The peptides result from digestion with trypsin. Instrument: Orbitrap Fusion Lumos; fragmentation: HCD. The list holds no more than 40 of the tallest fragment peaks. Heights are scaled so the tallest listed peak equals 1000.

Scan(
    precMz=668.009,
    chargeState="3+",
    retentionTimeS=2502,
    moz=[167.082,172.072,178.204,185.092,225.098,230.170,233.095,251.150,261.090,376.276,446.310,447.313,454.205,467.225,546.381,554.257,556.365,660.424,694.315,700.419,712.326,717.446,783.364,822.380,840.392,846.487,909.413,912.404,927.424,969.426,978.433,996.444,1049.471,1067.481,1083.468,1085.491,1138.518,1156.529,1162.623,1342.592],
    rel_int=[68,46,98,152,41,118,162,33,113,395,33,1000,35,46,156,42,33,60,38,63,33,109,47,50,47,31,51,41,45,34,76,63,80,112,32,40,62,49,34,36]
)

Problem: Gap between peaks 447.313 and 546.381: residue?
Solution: A difference of 99.068 is observed; it matches valine (V), residue mass 99.068.

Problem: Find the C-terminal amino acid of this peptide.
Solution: Lysine (K)

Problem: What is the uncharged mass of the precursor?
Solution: 2001.005 Da, i.e. (m/z − 1.00728) × 3.

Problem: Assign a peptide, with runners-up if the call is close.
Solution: {"EMISELHSSAAEGNVAK(tmt)": "secure"}

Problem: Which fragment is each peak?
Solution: 172.072 internal-GN | 225.098 internal-HS | 230.170 tag ion | 233.095 a2 | 251.150 internal-LH | 261.090 b2 | 376.276 y1 | 447.313 y2 | 467.225 internal-SELH | 546.381 y3 | 660.424 y4 | 700.419 y5-NH3 | 717.446 y5 | 822.380 b7-H2O | 840.392 b7 | 846.487 y6 | 909.413 b8-H2O | 927.424 b8 | 996.444 b9-H2O | 1067.481 b10-H2O | 1085.491 b10 | 1138.518 b11-H2O | 1156.529 b11 | 1162.623 y10 | 1342.592 b13